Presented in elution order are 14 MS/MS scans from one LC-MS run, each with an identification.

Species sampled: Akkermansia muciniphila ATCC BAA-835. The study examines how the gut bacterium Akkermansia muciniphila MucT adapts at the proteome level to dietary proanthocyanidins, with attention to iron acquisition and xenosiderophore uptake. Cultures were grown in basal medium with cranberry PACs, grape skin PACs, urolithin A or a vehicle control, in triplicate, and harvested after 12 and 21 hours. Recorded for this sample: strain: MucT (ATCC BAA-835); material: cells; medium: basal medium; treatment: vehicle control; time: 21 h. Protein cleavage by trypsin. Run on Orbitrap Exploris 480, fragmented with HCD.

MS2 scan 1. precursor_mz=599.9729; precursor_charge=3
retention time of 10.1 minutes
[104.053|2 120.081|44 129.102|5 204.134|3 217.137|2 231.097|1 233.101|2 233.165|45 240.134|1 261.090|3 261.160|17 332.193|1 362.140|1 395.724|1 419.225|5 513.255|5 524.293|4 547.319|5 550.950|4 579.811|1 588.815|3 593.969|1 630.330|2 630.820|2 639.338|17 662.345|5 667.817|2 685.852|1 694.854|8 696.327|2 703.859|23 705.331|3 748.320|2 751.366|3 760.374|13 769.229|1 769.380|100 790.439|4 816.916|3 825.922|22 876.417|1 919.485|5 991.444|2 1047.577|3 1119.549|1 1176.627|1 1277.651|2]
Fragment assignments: 204.134 y2 +GK; 332.193 y3 +Q; 419.225 y4 +S; 547.319 y5 +K; 662.345 y6 +D; 790.439 y7 +K; 395.724 y7(2+); 919.485 y8 +E; 1047.577 y9 +K; 524.293 y9(2+); 1176.627 y10 +E; 588.815 y10(2+); 639.338 y11(2+) +T; 703.859 y12(2+) +E; 769.380 y13(2+) +M; 513.255 y13(3+); 825.922 y14(2+) +L; 550.950 y14(3+); 261.160 b2 +FL; 129.102 y1-H2O; 579.811 y10-H2O(2+); 630.330 y11-H2O(2+); 630.820 y11-NH3(2+); 694.854 y12-H2O(2+); 760.374 y13-H2O(2+); 816.916 y14-H2O(2+); 991.444 b8-NH3; 1119.549 b9-NH3; 233.165 a2; 593.969 precursor-H2O(3+); 231.097 int ET; 261.090 int ME; 362.140 int MET; 104.053 M immonium; 120.081 F immonium
Match: FLMETEKEKDKSQGK - very high

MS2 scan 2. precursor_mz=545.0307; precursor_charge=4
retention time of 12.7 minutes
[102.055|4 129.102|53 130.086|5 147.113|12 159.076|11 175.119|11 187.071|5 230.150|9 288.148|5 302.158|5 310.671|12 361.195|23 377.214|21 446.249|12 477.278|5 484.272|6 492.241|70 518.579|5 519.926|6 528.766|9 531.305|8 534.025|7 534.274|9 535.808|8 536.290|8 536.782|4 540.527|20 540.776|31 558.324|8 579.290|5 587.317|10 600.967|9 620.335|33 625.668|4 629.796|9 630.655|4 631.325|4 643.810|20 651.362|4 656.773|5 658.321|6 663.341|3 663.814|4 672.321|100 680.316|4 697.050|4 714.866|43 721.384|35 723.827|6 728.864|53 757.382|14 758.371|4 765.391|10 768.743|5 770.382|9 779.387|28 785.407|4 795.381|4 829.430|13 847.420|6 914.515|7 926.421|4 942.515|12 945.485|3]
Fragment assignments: 175.119 y1 +R; 377.214 y3 +TT; 492.241 y4 +D; 620.335 y5 +K; 310.671 y5(2+); 721.384 y6 +T; 361.195 y6(2+); 446.249 y8(2+) +GI; 847.420 y15(2+); 945.485 y17(2+) +PV; 630.655 y17(3+); 288.148 b2 +RM; 484.272 b4 +PV; 528.766 b9(2+); 579.290 b10(2+) +T; 643.810 b11(2+) +E; 672.321 b12(2+) +G; 728.864 b13(2+) +I; 779.387 b14(2+) +T; 519.926 b14(3+); 600.967 b16(3+) +KD; 302.158 y5-NH3(2+); 663.814 b12-NH3(2+); 770.382 b14-H2O(2+); 540.527 precursor-H2O(4+); 540.776 precursor-NH3(4+); 159.076 int EG-CO; 187.071 int EG; 230.150 int TK; 102.055 E immonium
Match: RMPVTAERDTEGITKDTTR - very high

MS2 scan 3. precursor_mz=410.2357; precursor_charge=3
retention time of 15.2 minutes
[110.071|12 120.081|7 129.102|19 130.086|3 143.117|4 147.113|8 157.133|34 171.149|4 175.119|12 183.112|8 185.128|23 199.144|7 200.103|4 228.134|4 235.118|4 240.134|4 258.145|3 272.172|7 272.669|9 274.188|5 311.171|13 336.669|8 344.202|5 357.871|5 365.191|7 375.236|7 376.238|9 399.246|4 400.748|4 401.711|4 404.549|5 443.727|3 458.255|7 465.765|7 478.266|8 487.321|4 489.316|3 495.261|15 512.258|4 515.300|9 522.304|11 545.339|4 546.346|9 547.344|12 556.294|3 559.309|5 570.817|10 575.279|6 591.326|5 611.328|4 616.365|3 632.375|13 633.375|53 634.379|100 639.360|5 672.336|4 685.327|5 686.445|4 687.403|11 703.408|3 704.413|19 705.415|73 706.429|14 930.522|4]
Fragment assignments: 147.113 y1 +K; 487.321 y4 +INL; 930.522 y8; 465.765 y8(2+); 515.300 y9(2+) +V; 200.103 b2 +AQ; 129.102 y1-H2O; 130.086 y1-NH3; 399.246 y7-H2O(2+); 570.817 y10-NH3(2+)
Match: AQVDEAKINLK - high

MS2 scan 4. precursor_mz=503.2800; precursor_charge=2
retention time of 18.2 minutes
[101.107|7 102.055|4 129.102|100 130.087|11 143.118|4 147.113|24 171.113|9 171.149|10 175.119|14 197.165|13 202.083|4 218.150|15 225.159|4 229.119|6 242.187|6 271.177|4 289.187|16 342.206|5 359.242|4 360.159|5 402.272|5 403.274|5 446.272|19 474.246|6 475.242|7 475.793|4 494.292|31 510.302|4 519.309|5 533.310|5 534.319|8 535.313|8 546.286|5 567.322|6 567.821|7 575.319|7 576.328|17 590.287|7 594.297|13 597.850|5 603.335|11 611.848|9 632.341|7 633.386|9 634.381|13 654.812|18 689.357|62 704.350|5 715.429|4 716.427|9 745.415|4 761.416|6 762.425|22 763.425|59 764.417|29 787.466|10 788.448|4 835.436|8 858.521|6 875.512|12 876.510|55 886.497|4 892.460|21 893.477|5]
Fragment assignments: 175.119 y1 +R; 594.297 y4 +QQY; 835.436 y7 +AGL; 892.460 y8 +G; 171.113 b2 +LG; 143.118 a2
Match: LGAGLQQYR - high or LMLMVEAAK - very low
The evidence is split between these peptides.
Probable co-eluting peptide: KLEVMIAAK/2 at m/z 501.80, with 147.113 y1; 218.150 y2; 242.187 b2; 289.187 y3; 402.272 y4; 533.310 y5; 761.416 y7

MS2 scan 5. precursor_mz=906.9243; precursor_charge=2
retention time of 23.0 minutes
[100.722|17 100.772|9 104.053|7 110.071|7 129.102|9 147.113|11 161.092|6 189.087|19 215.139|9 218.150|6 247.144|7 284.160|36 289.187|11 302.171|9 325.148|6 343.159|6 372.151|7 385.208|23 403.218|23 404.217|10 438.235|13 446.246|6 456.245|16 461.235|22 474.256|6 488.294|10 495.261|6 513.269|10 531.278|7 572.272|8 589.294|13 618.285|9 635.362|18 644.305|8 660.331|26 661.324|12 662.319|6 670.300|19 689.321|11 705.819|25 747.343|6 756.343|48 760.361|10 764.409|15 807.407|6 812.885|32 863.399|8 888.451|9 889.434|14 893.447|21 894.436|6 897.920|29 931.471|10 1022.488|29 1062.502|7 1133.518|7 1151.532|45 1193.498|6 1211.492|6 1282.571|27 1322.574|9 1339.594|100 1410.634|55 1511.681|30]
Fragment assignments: 147.113 y1 +K; 218.150 y2 +A; 488.294 y4 +RN; 635.362 y5 +F; 764.409 y6 +E; 893.447 y7 +E; 1022.488 y8 +E; 1151.532 y9 +E; 1282.571 y10 +M; 1339.594 y11 +G; 670.300 y11(2+); 1410.634 y12 +A; 705.819 y12(2+); 1511.681 y13 +T; 756.343 y13(2+); 812.885 y14(2+) +L; 189.087 b2 +ST; 302.171 b3 +L; 403.218 b4 +T; 474.256 b5 +A; 531.278 b6 +G; 662.319 b7 +M; 129.102 y1-H2O; 1133.518 y9-H2O; 1322.574 y11-NH3; 747.343 y13-H2O(2+); 284.160 b3-H2O; 385.208 b4-H2O; 456.245 b5-H2O; 513.269 b6-H2O; 644.305 b7-H2O; 161.092 a2; 897.920 precursor-H2O(2+); 215.139 int TL; 104.053 M immonium
Match: STLTAGMEEEEFRNAK - very high

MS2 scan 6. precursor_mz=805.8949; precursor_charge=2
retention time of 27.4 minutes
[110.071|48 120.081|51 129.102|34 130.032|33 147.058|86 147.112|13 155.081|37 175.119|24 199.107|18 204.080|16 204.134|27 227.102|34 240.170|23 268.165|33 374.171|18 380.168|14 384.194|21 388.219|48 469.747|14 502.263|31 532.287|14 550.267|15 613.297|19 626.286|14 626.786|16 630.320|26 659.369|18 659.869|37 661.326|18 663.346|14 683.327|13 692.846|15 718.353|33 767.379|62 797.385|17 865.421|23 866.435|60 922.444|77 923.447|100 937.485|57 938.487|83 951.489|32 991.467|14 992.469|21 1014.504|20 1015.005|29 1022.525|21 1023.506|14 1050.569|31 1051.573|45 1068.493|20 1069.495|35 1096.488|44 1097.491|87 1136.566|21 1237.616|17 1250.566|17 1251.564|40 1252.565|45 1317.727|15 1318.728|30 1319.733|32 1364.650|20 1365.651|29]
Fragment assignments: 175.119 y1 +R; 951.489 y8; 1022.525 y9 +A; 1136.566 y10 +N; 1237.616 y11 +T; 692.846 y12(2+) +F; 227.102 b2 +PE; 374.171 b3 +F; 661.326 b12(2+); 199.107 a2; 797.385 precursor-NH3(2+); 120.081 F immonium
Match: PEFTNAFSGLKEDR - high

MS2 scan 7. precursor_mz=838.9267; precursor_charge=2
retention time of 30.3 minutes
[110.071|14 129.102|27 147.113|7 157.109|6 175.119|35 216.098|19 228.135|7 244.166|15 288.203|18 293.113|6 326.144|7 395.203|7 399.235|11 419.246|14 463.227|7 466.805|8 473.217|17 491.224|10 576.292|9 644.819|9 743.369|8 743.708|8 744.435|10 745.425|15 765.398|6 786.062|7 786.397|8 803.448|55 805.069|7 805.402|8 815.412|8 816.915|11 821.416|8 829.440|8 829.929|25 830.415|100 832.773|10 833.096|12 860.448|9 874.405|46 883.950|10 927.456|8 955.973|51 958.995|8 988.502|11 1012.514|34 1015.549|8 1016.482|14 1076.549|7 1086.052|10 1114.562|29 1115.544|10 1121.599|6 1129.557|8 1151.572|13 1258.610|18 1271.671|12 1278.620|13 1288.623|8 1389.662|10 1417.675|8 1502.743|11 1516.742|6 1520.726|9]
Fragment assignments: 175.119 y1 +R; 288.203 y2 +I; 419.246 y3 +M; 803.448 y7; 1076.549 y10 +TGD; 1278.620 y12 +AM; 1520.726 y14 +IE; 399.235 b3 +RIE; 874.405 b8; 473.217 b9(2+) +A; 1016.482 b10 +A; 1129.557 b11 +L; 1258.610 b12 +E; 1389.662 b13 +M; 1502.743 b14 +I; 157.109 y1-H2O; 743.369 b14-NH3(2+); 829.929 precursor-H2O(2+); 830.415 precursor-NH3(2+)
Match: RIEAMTGDAALEMIR - very high

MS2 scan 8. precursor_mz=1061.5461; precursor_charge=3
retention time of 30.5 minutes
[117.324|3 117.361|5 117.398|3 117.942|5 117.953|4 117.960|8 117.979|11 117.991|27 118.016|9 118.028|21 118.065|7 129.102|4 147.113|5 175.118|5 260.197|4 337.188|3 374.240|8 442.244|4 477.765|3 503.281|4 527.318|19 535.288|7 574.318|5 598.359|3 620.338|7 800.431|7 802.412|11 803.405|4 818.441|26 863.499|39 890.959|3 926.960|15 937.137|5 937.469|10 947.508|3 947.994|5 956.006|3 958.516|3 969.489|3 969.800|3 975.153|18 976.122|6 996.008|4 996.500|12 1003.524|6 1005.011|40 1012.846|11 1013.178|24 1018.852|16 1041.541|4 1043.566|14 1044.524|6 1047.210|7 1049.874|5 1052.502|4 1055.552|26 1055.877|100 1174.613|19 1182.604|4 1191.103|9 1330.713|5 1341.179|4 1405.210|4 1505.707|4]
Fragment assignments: 147.113 y1 +K; 260.197 y2 +L; 374.240 y3 +N; 503.281 y4 +E; 574.318 y5 +A; 802.412 y7 +PM; 1174.613 y11; 442.244 b7(2+); 477.765 b8(2+) +A; 890.959 b15(2+); 1005.011 b17(2+) +LD; 1191.103 b21(2+); 1405.210 b25(2+); 129.102 y1-H2O; 996.008 b17-H2O(2+); 996.500 b17-NH3(2+); 1182.604 b21-NH3(2+); 1055.552 precursor-H2O(3+); 1055.877 precursor-NH3(3+)
Match: RRVERGEAPLFNSHMLDASTLPMAENLK - high

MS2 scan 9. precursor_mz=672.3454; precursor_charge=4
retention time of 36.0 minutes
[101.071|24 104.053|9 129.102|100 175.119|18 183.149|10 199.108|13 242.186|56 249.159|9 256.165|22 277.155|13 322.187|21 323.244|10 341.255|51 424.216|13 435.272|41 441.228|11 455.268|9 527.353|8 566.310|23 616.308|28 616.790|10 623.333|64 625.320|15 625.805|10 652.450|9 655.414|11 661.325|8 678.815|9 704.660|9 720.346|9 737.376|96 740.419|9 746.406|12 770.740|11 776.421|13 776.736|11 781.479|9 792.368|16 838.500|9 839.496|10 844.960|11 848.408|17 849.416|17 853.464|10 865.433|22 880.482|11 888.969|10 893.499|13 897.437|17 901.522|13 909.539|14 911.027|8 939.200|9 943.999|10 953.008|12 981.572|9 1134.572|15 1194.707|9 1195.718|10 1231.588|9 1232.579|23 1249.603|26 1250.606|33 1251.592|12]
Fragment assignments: 175.119 y1 +R; 661.325 y5; 897.437 y7 +HV; 678.815 y11(2+); 792.368 y13(2+) +NI; 455.268 b4; 746.406 b7 +PPP; 893.499 b8 +F; 104.053 M immonium
Match: LLNNPPPFPLNIDETNHVMAFHR - high
Probable co-eluting peptide: LKVPTLEGAATIKLPEGTQNGMIFR/4 at m/z 671.88, with 242.186 b2; 322.187 y2; 341.255 b3; 435.272 y3; 566.310 y4; 623.333 y5; 737.376 y6; 781.479 b7; 838.500 b8; 865.433 y7; 909.539 b9; 1194.707 b12; 1249.603 y11

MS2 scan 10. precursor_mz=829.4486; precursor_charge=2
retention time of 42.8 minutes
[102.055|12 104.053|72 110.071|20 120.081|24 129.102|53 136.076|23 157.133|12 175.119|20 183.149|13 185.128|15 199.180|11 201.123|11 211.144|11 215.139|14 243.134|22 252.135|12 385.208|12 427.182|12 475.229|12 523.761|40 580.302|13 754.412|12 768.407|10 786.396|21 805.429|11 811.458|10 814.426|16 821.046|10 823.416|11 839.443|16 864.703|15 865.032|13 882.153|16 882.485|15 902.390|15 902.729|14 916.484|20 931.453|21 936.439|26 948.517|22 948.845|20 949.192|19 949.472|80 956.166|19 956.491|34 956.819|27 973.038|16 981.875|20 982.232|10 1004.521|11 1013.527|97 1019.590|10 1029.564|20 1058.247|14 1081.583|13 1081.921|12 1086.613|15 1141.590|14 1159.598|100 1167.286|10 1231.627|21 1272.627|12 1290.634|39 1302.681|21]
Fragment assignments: 175.119 y1 +R; 916.484 y8; 1013.527 y9 +P; 1231.627 y11 +AF; 1302.681 y12 +A; 243.134 b2 +EL; 385.208 y7-H2O(2+); 102.055 a1; 215.139 a2; 120.081 F immonium
Match: ELIAAFPEAEADLLR - high

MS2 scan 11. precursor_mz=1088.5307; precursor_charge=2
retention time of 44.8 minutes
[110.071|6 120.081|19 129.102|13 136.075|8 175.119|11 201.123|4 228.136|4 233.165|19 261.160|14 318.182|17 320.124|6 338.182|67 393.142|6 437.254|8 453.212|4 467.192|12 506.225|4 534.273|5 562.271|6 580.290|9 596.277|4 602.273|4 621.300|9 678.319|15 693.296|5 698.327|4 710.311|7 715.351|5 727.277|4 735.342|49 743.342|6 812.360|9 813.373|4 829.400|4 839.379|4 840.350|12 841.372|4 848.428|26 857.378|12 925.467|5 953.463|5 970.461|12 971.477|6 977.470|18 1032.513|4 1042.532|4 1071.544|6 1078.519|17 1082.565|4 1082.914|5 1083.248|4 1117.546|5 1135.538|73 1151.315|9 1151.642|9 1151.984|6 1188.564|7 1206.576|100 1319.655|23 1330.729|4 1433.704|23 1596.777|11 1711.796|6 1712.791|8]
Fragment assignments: 175.119 y1 +R; 338.182 y2 +Y; 453.212 y3 +D; 621.300 y5 +PA; 678.319 y6 +G; 735.342 y7 +G; 848.428 y8 +I; 977.470 y9 +E; 1078.519 y10 +T; 1135.538 y11 +G; 1206.576 y12 +A; 1319.655 y13 +I; 1433.704 y14 +N; 1596.777 y15 +Y; 1711.796 y16 +D; 261.160 b2 +LF; 318.182 b3 +G; 743.342 b6 +FDY; 857.378 b7 +N; 970.461 b8 +I; 1188.564 y12-H2O; 562.271 b5-H2O; 839.379 b7-H2O; 840.350 b7-NH3; 233.165 a2; 715.351 a6; 228.136 int NI; 320.124 int GFD; 393.142 int DYN; 467.192 int FGFD; 506.225 int DYNI; 120.081 F immonium; 136.075 Y immonium; 1712.791 y16 M+1
Match: LFGFDYNIAGTEIGGPADYR - high

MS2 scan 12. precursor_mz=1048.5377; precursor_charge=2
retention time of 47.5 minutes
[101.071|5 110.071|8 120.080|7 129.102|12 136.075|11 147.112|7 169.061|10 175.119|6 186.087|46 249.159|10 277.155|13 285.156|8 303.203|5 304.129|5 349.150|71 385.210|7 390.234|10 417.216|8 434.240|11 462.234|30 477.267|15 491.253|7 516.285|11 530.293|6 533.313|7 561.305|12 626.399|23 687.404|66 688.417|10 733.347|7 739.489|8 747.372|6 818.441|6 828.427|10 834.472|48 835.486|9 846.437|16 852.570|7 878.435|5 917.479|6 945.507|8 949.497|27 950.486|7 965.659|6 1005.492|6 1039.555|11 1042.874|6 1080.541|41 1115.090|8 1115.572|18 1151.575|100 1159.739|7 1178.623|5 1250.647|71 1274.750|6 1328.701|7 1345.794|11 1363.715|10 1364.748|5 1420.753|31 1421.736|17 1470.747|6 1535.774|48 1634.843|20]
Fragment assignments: 147.112 y1 +K; 303.203 y3 +GV; 390.234 y4 +S; 477.267 y5 +S; 687.404 y7 +PL; 834.472 y8 +F; 949.497 y9 +D; 1080.541 y10 +M; 1151.575 y11 +A; 1250.647 y12 +V; 1363.715 y13 +L; 1420.753 y14 +G; 1535.774 y15 +D; 1634.843 y16 +V; 186.087 b2 +GQ; 349.150 b3 +Y; 462.234 b4 +L; 561.305 b5 +V; 733.347 b7 +DG; 846.437 b8 +L; 945.507 b9 +V; 129.102 y1-H2O; 169.061 b2-NH3; 828.427 b8-H2O; 434.240 a4; 818.441 a8; 249.159 int YL-CO; 277.155 int YL; 385.210 int LVDG; 491.253 int YLVD; 101.071 Q immonium; 120.080 F immonium; 136.075 Y immonium
Match: GQYLVDGLVAMDFPLSSGVK - very high
Probable co-eluting peptide: YSWSNLADGHLLLPLLQR/2 at m/z 1048.58, with 175.119 y1; 626.399 y5; 852.570 y7; 1274.750 y11; 1345.794 y12

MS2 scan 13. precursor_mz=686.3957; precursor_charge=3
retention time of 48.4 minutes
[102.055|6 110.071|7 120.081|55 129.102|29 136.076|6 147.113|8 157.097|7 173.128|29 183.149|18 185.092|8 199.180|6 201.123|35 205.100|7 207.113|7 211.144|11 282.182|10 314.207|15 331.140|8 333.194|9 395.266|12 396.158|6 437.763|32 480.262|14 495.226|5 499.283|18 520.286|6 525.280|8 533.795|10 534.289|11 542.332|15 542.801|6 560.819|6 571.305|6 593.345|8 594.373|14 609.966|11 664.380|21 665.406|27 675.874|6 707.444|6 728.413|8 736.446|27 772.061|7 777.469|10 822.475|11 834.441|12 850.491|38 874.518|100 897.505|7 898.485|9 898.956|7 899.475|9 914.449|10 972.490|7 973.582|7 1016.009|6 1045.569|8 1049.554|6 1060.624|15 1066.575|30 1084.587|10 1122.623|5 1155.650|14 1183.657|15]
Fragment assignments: 147.113 y1 +K; 333.194 y2 +W; 480.262 y3 +F; 593.345 y4 +L; 664.380 y5 +A; 777.469 y6 +I; 874.518 y7 +P; 437.763 y7(2+); 973.582 y8 +V; 1060.624 y9 +S; 594.373 b5; 665.406 b6 +A; 736.446 b7 +A; 850.491 b8 +N; 499.283 b9(2+) +F; 1084.587 b10 +S; 542.801 b10(2+); 1183.657 b11 +V; 129.102 y1-H2O; 120.081 b2-NH3(2+); 1066.575 b10-H2O; 533.795 b10-H2O(2+); 534.289 b10-NH3(2+); 183.149 int PL-CO; 211.144 int PL; 282.182 int PLA; 395.266 int PIAL; 542.332 int PIALF; 728.413 int PIALFW
Match: VRQPLAANFSVPIALFWK - very high

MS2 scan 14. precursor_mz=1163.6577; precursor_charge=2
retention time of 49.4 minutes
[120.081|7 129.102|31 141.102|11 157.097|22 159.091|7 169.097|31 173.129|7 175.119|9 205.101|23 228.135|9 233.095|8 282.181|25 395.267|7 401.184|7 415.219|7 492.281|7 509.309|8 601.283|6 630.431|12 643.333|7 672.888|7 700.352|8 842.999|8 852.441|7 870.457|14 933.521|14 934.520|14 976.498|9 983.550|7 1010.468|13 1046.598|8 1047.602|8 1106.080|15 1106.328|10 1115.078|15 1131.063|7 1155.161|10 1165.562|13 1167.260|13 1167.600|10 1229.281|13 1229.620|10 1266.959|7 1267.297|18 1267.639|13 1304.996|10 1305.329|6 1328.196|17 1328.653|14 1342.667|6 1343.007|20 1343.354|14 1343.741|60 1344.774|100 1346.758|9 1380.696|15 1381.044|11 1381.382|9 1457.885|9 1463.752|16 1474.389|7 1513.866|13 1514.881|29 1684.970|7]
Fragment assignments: 175.119 y1 +R; 630.431 y5; 933.521 y8 +GMD; 1046.598 y9 +I; 1513.866 y14; 415.219 b4; 643.333 b6 +LD; 700.352 b7 +G; 870.457 b9 +LG; 983.550 b10 +L; 852.441 b9-H2O; 934.520 y8 M+1; 1047.602 y9 M+1
Match: LVDSLDGLGLPSLIGMDKLTLR - high